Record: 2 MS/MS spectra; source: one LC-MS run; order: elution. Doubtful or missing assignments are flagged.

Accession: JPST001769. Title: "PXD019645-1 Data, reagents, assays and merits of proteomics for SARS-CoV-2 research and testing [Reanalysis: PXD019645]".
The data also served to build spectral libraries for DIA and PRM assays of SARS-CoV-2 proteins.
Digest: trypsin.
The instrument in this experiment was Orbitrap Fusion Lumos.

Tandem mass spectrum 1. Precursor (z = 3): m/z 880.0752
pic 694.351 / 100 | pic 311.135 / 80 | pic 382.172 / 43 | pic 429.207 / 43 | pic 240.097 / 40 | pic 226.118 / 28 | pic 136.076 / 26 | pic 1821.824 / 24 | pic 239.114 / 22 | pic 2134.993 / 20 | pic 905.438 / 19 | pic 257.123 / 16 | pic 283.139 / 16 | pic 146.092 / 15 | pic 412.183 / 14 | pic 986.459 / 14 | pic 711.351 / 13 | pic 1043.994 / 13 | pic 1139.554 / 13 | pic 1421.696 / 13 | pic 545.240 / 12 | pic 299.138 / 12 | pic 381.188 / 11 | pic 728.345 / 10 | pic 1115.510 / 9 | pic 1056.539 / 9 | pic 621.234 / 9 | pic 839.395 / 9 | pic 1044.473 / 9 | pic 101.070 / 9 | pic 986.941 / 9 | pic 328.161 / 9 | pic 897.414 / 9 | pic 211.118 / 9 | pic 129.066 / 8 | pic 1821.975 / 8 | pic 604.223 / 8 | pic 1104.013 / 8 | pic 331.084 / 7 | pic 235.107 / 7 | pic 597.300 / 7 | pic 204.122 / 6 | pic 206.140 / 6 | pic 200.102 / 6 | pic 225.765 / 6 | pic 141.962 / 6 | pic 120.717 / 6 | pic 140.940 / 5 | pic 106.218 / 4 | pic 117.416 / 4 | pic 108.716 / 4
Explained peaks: none made
Hits: unassigned

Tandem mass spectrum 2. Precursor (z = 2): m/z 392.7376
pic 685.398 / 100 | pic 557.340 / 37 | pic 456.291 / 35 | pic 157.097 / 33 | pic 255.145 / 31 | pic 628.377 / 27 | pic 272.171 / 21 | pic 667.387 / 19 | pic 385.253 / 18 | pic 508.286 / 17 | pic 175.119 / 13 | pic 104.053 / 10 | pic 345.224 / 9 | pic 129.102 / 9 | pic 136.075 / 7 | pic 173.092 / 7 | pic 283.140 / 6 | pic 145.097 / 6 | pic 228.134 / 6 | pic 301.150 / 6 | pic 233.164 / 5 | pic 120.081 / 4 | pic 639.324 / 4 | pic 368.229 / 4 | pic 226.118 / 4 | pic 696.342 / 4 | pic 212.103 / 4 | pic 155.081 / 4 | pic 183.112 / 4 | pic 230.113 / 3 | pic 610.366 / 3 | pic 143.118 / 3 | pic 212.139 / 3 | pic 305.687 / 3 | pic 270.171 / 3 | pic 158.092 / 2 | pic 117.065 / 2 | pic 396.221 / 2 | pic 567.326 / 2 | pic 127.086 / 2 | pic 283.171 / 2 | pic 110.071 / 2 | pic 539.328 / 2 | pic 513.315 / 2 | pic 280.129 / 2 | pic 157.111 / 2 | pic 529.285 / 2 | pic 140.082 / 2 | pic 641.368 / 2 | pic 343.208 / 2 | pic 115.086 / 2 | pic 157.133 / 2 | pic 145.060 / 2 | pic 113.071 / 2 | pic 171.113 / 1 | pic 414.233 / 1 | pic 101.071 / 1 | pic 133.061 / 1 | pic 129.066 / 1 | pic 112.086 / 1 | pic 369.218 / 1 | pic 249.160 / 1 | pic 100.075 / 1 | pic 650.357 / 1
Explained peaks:
m/z 112.086: immonium R-NH3
m/z 145.097: a2+
m/z 155.081: b2-H2O+
m/z 158.092: y1-NH3+
m/z 173.092: b2+
m/z 175.119: y1+
m/z 212.103: b3-H2O+
m/z 228.134: int(GAV)
m/z 230.113: b3+
m/z 255.145: y2-NH3+
m/z 272.171: y2+
m/z 283.140: b4-H2O+
m/z 301.150: b4+
m/z 368.229: y3-NH3+
m/z 385.253: y3+
Hits:
* ATGAVLPR - fairly confident, 85%
Modifications: none; Monoisotopic mass: 783.4603 Da; Error: +0.5 ppm